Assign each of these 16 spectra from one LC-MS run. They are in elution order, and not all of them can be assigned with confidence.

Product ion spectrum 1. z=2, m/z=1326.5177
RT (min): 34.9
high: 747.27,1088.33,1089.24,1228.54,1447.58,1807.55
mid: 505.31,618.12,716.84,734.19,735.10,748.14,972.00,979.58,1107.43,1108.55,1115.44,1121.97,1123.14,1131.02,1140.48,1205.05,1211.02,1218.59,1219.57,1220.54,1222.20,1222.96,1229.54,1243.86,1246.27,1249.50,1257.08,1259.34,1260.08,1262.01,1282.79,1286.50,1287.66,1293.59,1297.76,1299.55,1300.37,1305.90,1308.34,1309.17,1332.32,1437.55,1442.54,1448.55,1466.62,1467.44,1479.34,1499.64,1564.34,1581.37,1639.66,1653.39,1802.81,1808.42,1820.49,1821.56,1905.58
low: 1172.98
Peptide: [+229.1629]-SSTLEPEDEDDEEDEDT[+79.9663]MTR
Match confidence: tentative, 60%
Also possible: [+229.1629]-SSTLEPEDEDDEEDEDTMT[+79.9663]R, speculative, 30%
Too few site-determining ions to place the modification firmly.
Source protein: Protein eva-1 homolog B (Eva1b, Q8K2Y3)
Fragment ions, taking the likeliest candidate:
1088.33: b8
747.27: b5
1807.55: y15-H3PO4
1447.58: b11
1089.24: b8 isotope
1821.56: b14 isotope
1820.49: b14
1222.20: y10-H3PO4
1107.43: y9-H3PO4
1808.42: y14
618.12: b4
1448.55: b11 isotope
734.19: y6-H3PO4
1108.55: y9-H3PO4 isotope
505.31: b3
1205.05: y9
748.14: b5 isotope
1905.58: y15
1564.34: y12
1581.37: y13-H3PO4
1332.32: b10
735.10: y6-H3PO4 isotope

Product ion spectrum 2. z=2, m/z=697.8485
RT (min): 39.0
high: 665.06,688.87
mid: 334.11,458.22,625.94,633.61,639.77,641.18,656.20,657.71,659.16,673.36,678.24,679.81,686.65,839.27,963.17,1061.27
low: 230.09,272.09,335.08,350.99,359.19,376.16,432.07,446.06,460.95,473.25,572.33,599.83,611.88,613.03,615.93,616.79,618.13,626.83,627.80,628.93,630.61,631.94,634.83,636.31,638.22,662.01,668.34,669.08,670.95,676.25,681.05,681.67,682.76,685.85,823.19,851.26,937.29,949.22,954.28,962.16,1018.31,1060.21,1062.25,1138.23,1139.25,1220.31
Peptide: [+229.1629]-LDNS[+79.9663]PISSPR
Match confidence: firm, 99%
Elemental formula: C53[13C]4H97N15[15N]O22P
Backbone bonds with an ion: 7 of 9
Source protein: Zinc finger, C3H1-type containing (Zfc3h1, B2RT41)
Fragment ions:
688.87: precursor-H2O++
656.20: y6
641.18: b4-H3PO4
458.22: b2
839.27: y8-H3PO4
937.29: y8
1018.31: b7-H2O
638.22: y6-H2O
359.19: y3
572.33: b3
446.06: y4
949.22: b6
954.28: y9-H3PO4
851.26: b6-H3PO4
1220.31: b9
823.19: y7
272.09: y2

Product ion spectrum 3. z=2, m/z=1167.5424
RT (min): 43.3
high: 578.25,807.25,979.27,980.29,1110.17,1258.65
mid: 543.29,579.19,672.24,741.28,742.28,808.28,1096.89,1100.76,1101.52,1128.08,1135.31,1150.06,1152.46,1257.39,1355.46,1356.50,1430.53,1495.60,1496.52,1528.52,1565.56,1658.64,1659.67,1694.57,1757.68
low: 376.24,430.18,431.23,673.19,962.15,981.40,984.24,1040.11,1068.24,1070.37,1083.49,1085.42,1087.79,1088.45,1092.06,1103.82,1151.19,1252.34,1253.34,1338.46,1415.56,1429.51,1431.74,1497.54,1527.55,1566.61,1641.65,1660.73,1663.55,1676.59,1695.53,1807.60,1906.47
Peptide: [+229.1629]-TVLES[+79.9663]GGETGDGDNDTTK[+229.1629]
Match confidence: firm, 98%
Elemental formula: C86[13C]8H155N22[15N]2O42P
Backbone bonds with an ion: 10 of 17
Source protein: H/ACA ribonucleoprotein complex subunit DKC1 (Dkc1, Q9ESX5)
Fragment ions:
979.27: y7
578.25: y3
807.25: y5
1257.39: b11-H3PO4
741.28: b5-H3PO4
1355.46: b11
579.19: y3 isotope
672.24: b4
543.29: b3
1495.60: y13
1658.64: b15-H3PO4
742.28: b5-H3PO4 isotope
1429.51: b13-H3PO4
430.18: b2
984.24: b8-H3PO4
376.24: y1
1527.55: b13
1641.65: b14
1252.34: y10
1085.42: b9-H3PO4

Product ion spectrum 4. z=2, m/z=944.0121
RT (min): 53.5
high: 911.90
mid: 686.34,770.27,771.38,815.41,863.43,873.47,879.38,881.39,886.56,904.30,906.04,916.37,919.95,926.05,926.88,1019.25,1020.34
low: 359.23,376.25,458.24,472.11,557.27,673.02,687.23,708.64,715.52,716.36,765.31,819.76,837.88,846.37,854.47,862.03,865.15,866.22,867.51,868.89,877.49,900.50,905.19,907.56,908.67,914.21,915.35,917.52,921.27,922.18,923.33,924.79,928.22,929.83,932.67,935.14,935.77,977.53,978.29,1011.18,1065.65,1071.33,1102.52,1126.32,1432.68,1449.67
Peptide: [+229.1629]-ELPRPGAS[+79.9663]PPAEK[+229.1629]
Match confidence: fair, 80%
Fragment ions:
879.38: b6
770.27: y5
932.67: b7-H2O
376.25: y1
1065.65: y8
935.14: precursor-H2O++
472.11: b2

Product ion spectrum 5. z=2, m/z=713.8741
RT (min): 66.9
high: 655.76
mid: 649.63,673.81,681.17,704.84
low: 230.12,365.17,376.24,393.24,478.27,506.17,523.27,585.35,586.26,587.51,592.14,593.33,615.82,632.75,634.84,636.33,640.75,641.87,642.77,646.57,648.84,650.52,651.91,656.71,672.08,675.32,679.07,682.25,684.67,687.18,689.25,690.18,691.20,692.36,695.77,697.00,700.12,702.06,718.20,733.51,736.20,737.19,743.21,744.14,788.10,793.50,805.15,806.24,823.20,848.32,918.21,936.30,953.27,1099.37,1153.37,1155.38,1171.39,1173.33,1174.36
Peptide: [+229.1629]-YISGSS[+79.9663]FK[+229.1629]
Match confidence: firm, 98%
Elemental formula: C57[13C]8H102N11[15N]2O20P
Backbone bonds with an ion: 5 of 7
Source protein: Estradiol 17 beta-dehydrogenase 5 (Akr1c6, P70694)
Fragment ions:
704.84: precursor-H2O++
393.24: b1
523.27: y2
506.17: b2
593.33: b3
376.24: y1
365.17: a1
478.27: a2

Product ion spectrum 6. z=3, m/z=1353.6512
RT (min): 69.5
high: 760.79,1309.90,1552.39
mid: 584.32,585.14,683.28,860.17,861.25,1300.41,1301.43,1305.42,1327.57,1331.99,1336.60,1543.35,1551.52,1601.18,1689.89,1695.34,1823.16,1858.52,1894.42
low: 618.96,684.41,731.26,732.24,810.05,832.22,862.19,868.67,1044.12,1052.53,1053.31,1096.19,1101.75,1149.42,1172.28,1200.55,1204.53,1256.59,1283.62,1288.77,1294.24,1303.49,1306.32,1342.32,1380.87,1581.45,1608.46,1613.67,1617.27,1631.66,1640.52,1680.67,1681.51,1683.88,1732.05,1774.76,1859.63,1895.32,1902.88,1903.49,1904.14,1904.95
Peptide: [+229.1629]-ANSTQEPSQQPASSGASPLSASEGPES[+79.9663]PGSSRPAVAGLR
Match confidence: good, 90%
Elemental formula: C161[13C]4H270N50[15N]O66P
Backbone bonds with an ion: 10 of 38
Source protein: ENH1 (Pdlim5, Q2Q7P0)
Fragment ions:
760.79: y16-H3PO4++
585.14: b4-H2O
860.17: b6
584.32: y12++
1331.99: y28++
1551.52: y32++
1300.41: b10
683.28: y7
1823.16: y37++
861.25: b6 isotope
731.26: b5
684.41: y7 isotope
1149.42: y12-H2O
1101.75: y22++
1172.28: b9
1096.19: y23-H3PO4++

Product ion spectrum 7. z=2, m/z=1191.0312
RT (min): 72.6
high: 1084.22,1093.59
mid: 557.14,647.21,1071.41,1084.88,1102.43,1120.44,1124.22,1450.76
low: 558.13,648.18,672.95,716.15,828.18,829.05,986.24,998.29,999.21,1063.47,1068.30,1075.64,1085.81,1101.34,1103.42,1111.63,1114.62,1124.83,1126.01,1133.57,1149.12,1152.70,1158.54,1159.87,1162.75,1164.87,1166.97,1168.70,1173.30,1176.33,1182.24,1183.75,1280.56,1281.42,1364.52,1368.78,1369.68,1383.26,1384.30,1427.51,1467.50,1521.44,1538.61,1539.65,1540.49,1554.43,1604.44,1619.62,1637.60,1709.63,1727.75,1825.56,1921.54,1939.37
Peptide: [+229.1629]-DPDSALGIS[+79.9663]DGETS[+79.9663]PSSK[+229.1629]
Match confidence: fair, 75%
Also possible: [+229.1629]-DPDSALGISDGET[+79.9663]S[+79.9663]PSSK[+229.1629], speculative, 5%
Too few site-determining ions to place the modification firmly.
Fragment ions, taking the likeliest candidate:
1084.22: y8-NH3
647.21: y4
557.14: b3
648.18: y4 isotope
1539.65: a13
1101.34: y8
998.29: b8
1383.26: y10
828.18: b6
1384.30: y10 isotope
1921.54: y16-H2O
716.15: y5-H3PO4
1280.56: b10
558.13: b3 isotope

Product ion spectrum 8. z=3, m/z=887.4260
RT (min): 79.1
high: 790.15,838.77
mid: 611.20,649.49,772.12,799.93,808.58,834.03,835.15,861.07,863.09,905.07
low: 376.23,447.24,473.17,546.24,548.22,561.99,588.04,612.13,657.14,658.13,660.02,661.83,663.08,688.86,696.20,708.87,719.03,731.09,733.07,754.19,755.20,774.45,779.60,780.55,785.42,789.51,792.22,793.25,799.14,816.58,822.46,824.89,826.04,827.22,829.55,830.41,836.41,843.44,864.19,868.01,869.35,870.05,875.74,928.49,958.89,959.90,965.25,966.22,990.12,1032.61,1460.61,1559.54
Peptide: [+229.1629]-SC[+57.0215]S[+79.9663]VTDTVAEQAHLPPPSTPTR
Match confidence: tentative, 45%
Also possible: [+229.1629]-S[+79.9663]C[+57.0215]SVTDTVAEQAHLPPPSTPTR, speculative, 20%; [+229.1629]-SC[+57.0215]SVT[+79.9663]DTVAEQAHLPPPSTPTR, speculative, 15%; [+229.1629]-SC[+57.0215]SVTDT[+79.9663]VAEQAHLPPPSTPTR, speculative, 10%
Too few site-determining ions to place the modification firmly.
Source protein: E3 ubiquitin-protein ligase NEDD4-like (Nedd4l, Q8CFI0)
Fragment ions, taking the likeliest candidate:
905.07: b14++
959.90: y18++
731.09: b12-H3PO4++
546.24: b3-H3PO4
1460.61: b12-H3PO4

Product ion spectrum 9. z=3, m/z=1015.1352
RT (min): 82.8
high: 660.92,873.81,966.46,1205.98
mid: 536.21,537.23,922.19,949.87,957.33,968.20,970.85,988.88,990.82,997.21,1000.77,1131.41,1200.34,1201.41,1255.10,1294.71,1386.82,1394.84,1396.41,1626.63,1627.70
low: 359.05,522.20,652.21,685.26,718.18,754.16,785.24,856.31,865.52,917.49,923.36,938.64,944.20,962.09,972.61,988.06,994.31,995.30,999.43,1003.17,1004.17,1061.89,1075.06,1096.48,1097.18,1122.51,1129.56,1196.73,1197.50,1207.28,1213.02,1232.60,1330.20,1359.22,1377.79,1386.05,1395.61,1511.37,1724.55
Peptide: [+229.1629]-EYYS[+79.9663]TESEPLTNGGQRPSSDTFLR
Match confidence: fair, 80%
Also possible: [+229.1629]-EYYST[+79.9663]ESEPLTNGGQRPSSDTFLR, speculative, 10%; [+229.1629]-EYYSTES[+79.9663]EPLTNGGQRPSSDTFLR, speculative, 5%
Too few site-determining ions to place the modification firmly.
Source protein: Bridge-like lipid transfer protein family member 3B (Bltp3b, A2RSJ4)
Fragment ions, taking the likeliest candidate:
660.92: y12++
1205.98: b20-H3PO4++
873.81: y16++
536.21: y4
537.23: y4 isotope
972.61: y18-H2O++
1197.50: b19++
359.05: b1
522.20: b2
1096.48: y20++
718.18: y13++
1061.89: b16++
1386.05: b23-H3PO4++
685.26: b3

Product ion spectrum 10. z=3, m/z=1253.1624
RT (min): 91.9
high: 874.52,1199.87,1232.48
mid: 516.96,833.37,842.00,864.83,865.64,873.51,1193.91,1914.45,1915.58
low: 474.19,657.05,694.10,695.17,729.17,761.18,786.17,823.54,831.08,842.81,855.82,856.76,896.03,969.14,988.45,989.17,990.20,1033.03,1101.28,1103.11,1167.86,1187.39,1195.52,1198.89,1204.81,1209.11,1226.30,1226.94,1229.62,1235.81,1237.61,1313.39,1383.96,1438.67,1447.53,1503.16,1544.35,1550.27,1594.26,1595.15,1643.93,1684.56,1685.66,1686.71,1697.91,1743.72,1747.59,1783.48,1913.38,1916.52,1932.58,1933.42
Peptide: [+229.1629]-EDNS[+79.9663]EGEEILEEVGGDPEEEDDHHM[+15.9949]EFC[+57.0215]R
Match confidence: good, 90%
Elemental formula: C146[13C]4H223N39[15N]O67PS2
Backbone bonds with an ion: 3 of 28
Source protein: Chromodomain-helicase-DNA-binding protein 4 (Chd4, Q6PDQ2)
Fragment ions:
1199.87: b20-H3PO4++
516.96: y7++
988.45: y16++
474.19: b2
786.17: b5-H3PO4

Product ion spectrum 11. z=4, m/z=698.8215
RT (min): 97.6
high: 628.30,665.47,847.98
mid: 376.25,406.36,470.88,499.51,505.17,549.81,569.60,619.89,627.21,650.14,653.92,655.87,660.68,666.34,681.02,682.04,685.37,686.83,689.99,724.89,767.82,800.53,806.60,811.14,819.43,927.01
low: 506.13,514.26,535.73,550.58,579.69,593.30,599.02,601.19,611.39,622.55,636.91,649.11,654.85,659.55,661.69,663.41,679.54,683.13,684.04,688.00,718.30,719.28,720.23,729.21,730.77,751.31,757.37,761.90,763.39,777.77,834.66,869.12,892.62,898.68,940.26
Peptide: [+229.1629]-NGILAIEGTGSDVDDDM[+15.9949]S[+79.9663]GDEK[+229.1629]
Match confidence: fair, 65%
Also possible: [+229.1629]-NGILAIEGTGS[+79.9663]DVDDDM[+15.9949]SGDEK[+229.1629], speculative, 25%; [+229.1629]-NGILAIEGT[+79.9663]GSDVDDDM[+15.9949]SGDEK[+229.1629], speculative, 5%
Too few site-determining ions to place the modification firmly.
Source protein: Ubiquitin carboxyl-terminal hydrolase 9X (Usp9x, P70398)
Fragment ions, taking the likeliest candidate:
847.98: y13++
376.25: y1
927.01: y15++
505.17: y2
627.21: b4
819.43: y12++
506.13: y2 isotope
514.26: b3

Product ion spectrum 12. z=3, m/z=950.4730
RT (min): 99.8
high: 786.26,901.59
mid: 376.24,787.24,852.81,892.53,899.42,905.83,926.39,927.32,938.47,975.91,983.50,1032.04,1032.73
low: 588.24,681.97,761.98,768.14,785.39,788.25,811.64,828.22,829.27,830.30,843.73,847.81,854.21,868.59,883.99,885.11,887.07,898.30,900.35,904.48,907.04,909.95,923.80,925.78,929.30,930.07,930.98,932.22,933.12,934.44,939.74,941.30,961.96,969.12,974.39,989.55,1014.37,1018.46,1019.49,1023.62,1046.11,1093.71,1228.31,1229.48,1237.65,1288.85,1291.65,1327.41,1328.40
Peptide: [+229.1629]-STS[+79.9663]SSLC[+57.0215]PVVC[+57.0215]PTAGHIPTPDK[+229.1629]
Match confidence: speculative, 30%
Also possible: [+229.1629]-STSS[+79.9663]SLC[+57.0215]PVVC[+57.0215]PTAGHIPTPDK[+229.1629], speculative, 25%; [+229.1629]-STSSS[+79.9663]LC[+57.0215]PVVC[+57.0215]PTAGHIPTPDK[+229.1629], speculative, 15%; [+229.1629]-S[+79.9663]TSSSLC[+57.0215]PVVC[+57.0215]PTAGHIPTPDK[+229.1629], speculative, 15%
Too few site-determining ions to place the modification firmly.
Source protein: Guanine nucleotide exchange factor for Rab-3A (Rab3il1, Q8VDV3)
Fragment ions, taking the likeliest candidate:
786.26: y5
983.50: b17-H3PO4++
1032.73: b17++
787.24: y5 isotope
975.91: b16++
927.32: b16-H3PO4++
899.42: y6
376.24: y1
934.44: b7-H3PO4
843.73: b13++
588.24: y3
1014.37: b7-H2O
989.55: y16++
1018.46: y7-H2O
1093.71: y8
1237.65: b21++
811.64: y13++ or y20+++
761.98: y12++
1228.31: b9
681.97: y11++
1327.41: b10
854.21: b6-H2O
900.35: y6 isotope
1328.40: b10 isotope
898.30: b15-H2O++
1046.11: y17++

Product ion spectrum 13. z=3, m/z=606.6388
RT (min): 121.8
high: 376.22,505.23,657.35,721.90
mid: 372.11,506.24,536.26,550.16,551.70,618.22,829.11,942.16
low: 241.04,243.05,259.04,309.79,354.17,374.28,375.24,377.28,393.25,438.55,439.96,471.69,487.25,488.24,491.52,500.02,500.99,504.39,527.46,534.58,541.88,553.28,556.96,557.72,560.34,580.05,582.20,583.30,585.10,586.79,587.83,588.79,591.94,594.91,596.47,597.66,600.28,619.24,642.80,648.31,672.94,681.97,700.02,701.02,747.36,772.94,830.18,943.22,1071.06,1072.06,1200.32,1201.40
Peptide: [+229.1629]-S[+79.9663]MTAELEELEK[+229.1629]
Match confidence: tentative, 55%
Also possible: [+229.1629]-SMT[+79.9663]AELEELEK[+229.1629], tentative, 45%
Too few site-determining ions to place the modification firmly.
Fragment ions, taking the likeliest candidate:
657.35: b9++
505.23: y2
376.22: y1
721.90: b10++
536.26: b7++
829.11: b5
618.22: y3
942.16: b6
506.24: y2 isotope
551.70: b8-H3PO4++
471.69: b6++
1200.32: b8
487.25: b7-H3PO4++ or y2-H2O
830.18: b5 isotope
747.36: y4
1071.06: b7
377.28: y1 isotope
943.22: b6 isotope
1201.40: b8 isotope
700.02: b4
619.24: y3 isotope
1072.06: b7 isotope
672.94: b10-H3PO4++
600.28: y3-H2O
500.02: a2
438.55: y5++
701.02: b4 isotope

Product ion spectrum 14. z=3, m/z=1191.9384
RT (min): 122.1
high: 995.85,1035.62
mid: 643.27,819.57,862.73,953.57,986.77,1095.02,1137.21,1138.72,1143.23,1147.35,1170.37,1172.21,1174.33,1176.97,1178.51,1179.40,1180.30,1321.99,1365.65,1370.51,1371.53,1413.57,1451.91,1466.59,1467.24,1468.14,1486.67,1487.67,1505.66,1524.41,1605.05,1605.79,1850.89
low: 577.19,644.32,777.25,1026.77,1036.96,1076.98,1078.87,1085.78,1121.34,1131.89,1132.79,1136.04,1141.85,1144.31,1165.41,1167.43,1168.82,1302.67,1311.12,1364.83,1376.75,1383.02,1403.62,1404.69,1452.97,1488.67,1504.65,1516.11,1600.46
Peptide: [+229.1629]-QSVVPSQSLM[+15.9949]TTPPAS[+79.9663]PQSFGSGSLSINSK[+229.1629]
Match confidence: fair, 80%
Also possible: [+229.1629]-QSVVPSQSLM[+15.9949]TTPPASPQS[+79.9663]FGSGSLSINSK[+229.1629], speculative, 5%
Too few site-determining ions to place the modification firmly.
Source protein: Protein 4.1 (Epb41, A0A068WAQ5)
Fragment ions, taking the likeliest candidate:
1035.62: y18++
1466.59: y26++
1487.67: b12-NH3
1486.67: b12-H2O
986.77: y18-H3PO4++ or y17++
643.27: b4
1467.24: y27-H3PO4++
819.57: y14++
1178.51: y10
1138.72: b9-NH3
1179.40: y10 isotope
777.25: y5
1488.67: b12-NH3 isotope
1504.65: b12
1403.62: b11
1404.69: b11 isotope
644.32: b4 isotope
1302.67: b10
577.19: y3
1516.11: y27++ or y28-H3PO4++

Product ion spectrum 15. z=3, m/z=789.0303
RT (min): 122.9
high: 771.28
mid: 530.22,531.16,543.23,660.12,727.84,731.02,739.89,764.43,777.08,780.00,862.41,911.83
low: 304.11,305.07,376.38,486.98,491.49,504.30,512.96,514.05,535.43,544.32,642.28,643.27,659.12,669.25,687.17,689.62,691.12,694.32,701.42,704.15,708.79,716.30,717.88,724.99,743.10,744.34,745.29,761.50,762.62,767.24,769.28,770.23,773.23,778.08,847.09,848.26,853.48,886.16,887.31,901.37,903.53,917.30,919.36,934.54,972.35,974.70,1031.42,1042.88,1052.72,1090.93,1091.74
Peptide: [+229.1629]-SFDNLT[+79.9663]TTC[+57.0215]ENMVPLASR
Match confidence: speculative, 35%
Also possible: [+229.1629]-SFDNLTT[+79.9663]TC[+57.0215]ENMVPLASR, speculative, 30%; [+229.1629]-SFDNLTTT[+79.9663]C[+57.0215]ENMVPLASR, speculative, 25%
Too few site-determining ions to place the modification firmly.
Source protein: Phosphatidylinositol-3,5-bisphosphate 3-phosphatase MTMR3 (Mtmr3, Q8K296)
Fragment ions, taking the likeliest candidate:
862.41: b12++
543.23: y5
911.83: b13++
739.89: b10++
731.02: b10-H2O++
642.28: y6
773.23: y7
544.32: y5 isotope
853.48: b12-H2O++
643.27: y6 isotope

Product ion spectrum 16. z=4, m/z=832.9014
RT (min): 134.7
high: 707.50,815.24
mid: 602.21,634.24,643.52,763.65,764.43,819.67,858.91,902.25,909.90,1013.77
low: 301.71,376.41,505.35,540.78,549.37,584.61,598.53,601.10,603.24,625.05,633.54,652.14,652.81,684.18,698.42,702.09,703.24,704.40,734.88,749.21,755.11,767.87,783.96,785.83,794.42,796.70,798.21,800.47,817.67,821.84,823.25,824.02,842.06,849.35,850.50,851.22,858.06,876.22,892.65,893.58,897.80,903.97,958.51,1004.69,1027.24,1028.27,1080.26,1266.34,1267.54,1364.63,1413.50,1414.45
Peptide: [+229.1629]-S[+79.9663]PSLEEGADAFISSPDIPGTSEETPEK[+229.1629]
Match confidence: fair, 65%
Also possible: [+229.1629]-SPS[+79.9663]LEEGADAFISSPDIPGTSEETPEK[+229.1629], speculative, 25%
Too few site-determining ions to place the modification firmly.
Source protein: Large neutral amino acids transporter small subunit 3 (Slc43a1, Q8BSM7)
Fragment ions, taking the likeliest candidate:
815.24: y13++
707.50: b11++
602.21: y3
902.25: y15++
1013.77: b17++
858.91: y14++
603.24: y3 isotope
652.81: y10++
703.24: y4
842.06: b14-H2O++
958.51: y16++
850.50: b15-H3PO4++
505.35: y2
376.41: y1
301.71: y3++
1413.50: b11
823.25: b5
704.40: y4 isotope
1414.45: b11 isotope

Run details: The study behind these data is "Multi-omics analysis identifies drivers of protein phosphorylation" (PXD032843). The sample was taken from Mus musculus. Recorded for this sample: strain: Collaborative Cross strains (mixed in multiplex); material: liver; treatment: fasted 6 hours; extract: Fe-NTA phosphopeptide enrichment; multiplexed samples: male and female mice of 58 Collaborative Cross strains plus pooled reference. Enzyme used for proteolysis: trypsin. Fragment ions were generated by CID. Fragments were measured at unit resolution, so match them within 0.5 m/z.